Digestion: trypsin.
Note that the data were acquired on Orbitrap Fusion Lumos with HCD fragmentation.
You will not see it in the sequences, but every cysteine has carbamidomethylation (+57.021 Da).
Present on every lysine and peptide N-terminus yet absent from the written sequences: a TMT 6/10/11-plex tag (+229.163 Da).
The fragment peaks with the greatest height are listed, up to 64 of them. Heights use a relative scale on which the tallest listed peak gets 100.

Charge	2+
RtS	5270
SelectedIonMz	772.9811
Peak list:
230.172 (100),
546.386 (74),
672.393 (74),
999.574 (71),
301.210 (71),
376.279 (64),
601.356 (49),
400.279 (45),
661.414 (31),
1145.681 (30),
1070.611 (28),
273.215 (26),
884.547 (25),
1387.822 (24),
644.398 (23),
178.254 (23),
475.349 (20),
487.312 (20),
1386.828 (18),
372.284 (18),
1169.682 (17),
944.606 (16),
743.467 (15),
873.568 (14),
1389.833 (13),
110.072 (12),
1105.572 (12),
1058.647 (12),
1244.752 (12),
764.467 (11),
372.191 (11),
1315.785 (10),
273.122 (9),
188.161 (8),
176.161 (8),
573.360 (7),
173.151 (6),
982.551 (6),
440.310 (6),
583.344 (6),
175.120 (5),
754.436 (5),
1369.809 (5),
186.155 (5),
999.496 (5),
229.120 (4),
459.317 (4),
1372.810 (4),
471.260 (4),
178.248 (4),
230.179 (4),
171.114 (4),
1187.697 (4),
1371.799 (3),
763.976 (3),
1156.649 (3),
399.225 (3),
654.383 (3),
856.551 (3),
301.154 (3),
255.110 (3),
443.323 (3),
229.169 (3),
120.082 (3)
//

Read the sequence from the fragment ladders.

Precursor m/z = 772.9811, charge = 2+, neutral mass = 1543.948 Da.

y-ion series, C-terminus onward, starting at 19.018 (water plus a proton):
y1 376.279: +357.261 = K(+229.16)
y2 475.349: +99.070 = V
y3 546.386: +71.037 = A
y4 661.414: +115.028 = D
y6 873.568: +212.154 = a gap (could be L/I + V, in either order)
y7 944.606: +71.038 = A
y8 1058.647: +114.041 = N
y9 1145.681: +87.034 = S
y10 1244.752: +99.071 = V
MH+ minus the last y ion: 300.20 = A with the terminal +229.16

The b series is read from the N-terminus and starts from a proton (1.007):
b1 301.210: +300.203 = A with the terminal +229.16
b2 400.279: +99.069 = V
b3 487.312: +87.033 = S
b4 601.356: +114.044 = N
b5 672.393: +71.037 = A
b7 884.547: +212.154 = a gap (could be L/I + V, in either order)
b8 999.574: +115.027 = D
b9 1070.611: +71.037 = A
b10 1169.682: +99.071 = V
The whole peptide (MH+ - H2O) lies 357.26 above the last b ion, matching K(+229.16)

From these steps alone: AVSNA[212.154 Da]DAVK.

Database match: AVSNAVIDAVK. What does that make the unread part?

- VI: calculated 212.152, observed 212.154
The whole peptide comes to 1543.934 Da, against 1543.948 measured.

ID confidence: almost certain, 99%
Assigned peaks:
171.114 internal AV
229.120 internal ID
230.172 whole tag
255.110 internal SNA-H2O
273.122 internal SNA
273.215 a1+
301.154 internal VSN
301.210 b1+
372.191 internal VSNA
372.284 a2+
376.279 y1+
399.225 internal AVID
400.279 b2+
459.317 a3+
475.349 y2+
487.312 b3+
546.386 y3+
573.360 a4+
583.344 b4-H2O+
601.356 b4+
644.398 a5+
654.383 b5-H2O+
661.414 y4+
672.393 b5+
754.436 b6-NH3+
763.976 p-H2O++
764.467 p-NH3++
856.551 a7+
873.568 y6+
884.547 b7+
944.606 y7+
982.551 b8-NH3+
999.574 b8+
1058.647 y8+
1070.611 b9+
1145.681 y9+
1169.682 b10+
1244.752 y10+